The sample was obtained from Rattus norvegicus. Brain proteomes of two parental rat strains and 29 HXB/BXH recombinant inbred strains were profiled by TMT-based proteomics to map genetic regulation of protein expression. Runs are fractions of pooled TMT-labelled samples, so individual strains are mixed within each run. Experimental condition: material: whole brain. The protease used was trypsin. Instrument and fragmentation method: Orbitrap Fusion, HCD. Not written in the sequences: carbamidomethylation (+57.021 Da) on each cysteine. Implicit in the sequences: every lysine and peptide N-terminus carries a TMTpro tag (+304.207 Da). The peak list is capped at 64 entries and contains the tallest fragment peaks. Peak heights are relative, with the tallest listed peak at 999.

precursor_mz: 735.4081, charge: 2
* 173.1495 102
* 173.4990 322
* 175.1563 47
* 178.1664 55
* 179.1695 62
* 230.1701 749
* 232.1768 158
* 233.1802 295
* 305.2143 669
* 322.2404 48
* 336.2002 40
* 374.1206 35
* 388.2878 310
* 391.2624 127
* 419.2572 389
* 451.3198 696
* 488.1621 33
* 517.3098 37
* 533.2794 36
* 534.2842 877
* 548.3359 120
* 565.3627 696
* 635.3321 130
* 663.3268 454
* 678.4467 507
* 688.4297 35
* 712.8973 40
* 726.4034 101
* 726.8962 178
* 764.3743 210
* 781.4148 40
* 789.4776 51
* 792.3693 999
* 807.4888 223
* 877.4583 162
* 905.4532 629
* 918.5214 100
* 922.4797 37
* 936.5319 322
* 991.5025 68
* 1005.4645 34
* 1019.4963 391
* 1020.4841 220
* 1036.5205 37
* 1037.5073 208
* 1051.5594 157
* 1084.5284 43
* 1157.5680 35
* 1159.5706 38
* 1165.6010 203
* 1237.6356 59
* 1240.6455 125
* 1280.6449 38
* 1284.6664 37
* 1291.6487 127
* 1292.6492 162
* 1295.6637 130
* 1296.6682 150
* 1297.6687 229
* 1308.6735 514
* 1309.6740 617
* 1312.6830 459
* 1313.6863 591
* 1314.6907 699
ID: NDEELNK
P(correct): 99%
Mods: only the fixed ones; Theoretical neutral mass: 1468.8019 Da; Error: -0.2 ppm; Cleavages seen: 6 of 6; Observed mass: 1468.802 Da; Order not fixed by the main ion series: none
Fragment ions: 451.3198 y1 +K, 565.3627 y2 +N, 678.4467 y3 +L, 807.4888 y4 +E, 936.5319 y5 +E, 1051.5594 y6 +D, 419.2572 b1 +N, 534.2842 b2 +D, 663.3268 b3 +E, 792.3693 b4 +E, 905.4532 b5 +L, 1019.4963 b6 +N, 548.3359 y2-NH3, 789.4776 y4-H2O, 918.5214 y5-H2O, 391.2624 a1, 635.3321 a3, 764.3743 a4, 877.4583 a5, 991.5025 a6, 726.4034 prec-H2O++, 726.8962 prec-NH3++, 374.1206 int DEE, 305.2143 intact tag